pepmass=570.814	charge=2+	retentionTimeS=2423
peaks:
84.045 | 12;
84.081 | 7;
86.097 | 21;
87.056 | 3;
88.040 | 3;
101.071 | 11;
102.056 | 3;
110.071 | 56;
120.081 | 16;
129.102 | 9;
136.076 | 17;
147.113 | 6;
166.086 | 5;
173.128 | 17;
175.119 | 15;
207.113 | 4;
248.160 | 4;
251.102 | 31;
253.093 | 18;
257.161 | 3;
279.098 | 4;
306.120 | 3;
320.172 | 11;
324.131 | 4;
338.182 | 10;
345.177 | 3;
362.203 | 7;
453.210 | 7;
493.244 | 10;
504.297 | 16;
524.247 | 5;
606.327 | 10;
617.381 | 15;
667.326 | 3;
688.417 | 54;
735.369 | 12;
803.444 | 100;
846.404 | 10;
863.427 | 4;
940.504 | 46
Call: SLHDAIMVVR [confident]
Chemical formula: C49H85N15O14S
Monoisotopic mass: 1139.6121 Da
Intensity explained: 68%
Bond coverage: 6 of 9
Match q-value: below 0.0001
Source protein: T-complex protein 1 subunit eta (A0A3Q0KPW4)
Location: 389-398
Protein's organism: Schistosoma mansoni
Order taken from the database: S1-L2, M7-V9
Identified fragments: 175.119 = y1, 504.297 = y4, 617.381 = y5, 688.417 = y6, 803.444 = y7, 940.504 = y8, 338.182 = b3, 453.210 = b4, 524.247 = b5, 257.161 = y2-NH3, 320.172 = b3-H2O, 173.128 = a2, 253.093 = int HD, 324.131 = int HDA, 86.097 = Imm-L/I, 88.040 = Imm-D, 110.071 = Imm-H
Probable second peptide in the scan: DYQELMNTK/2 at m/z 571.26, with 147.113 = y1, 248.160 = y2, 279.098 = b2, 362.203 = y3, 493.244 = y4, 606.327 = y5, 735.369 = y6, 863.427 = y7

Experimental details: The biological material was derived from Schistosoma mansoni. Experimental condition: material: esophageal fragment; time: adult, 45 days after mouse infection. Digestion enzyme: trypsin.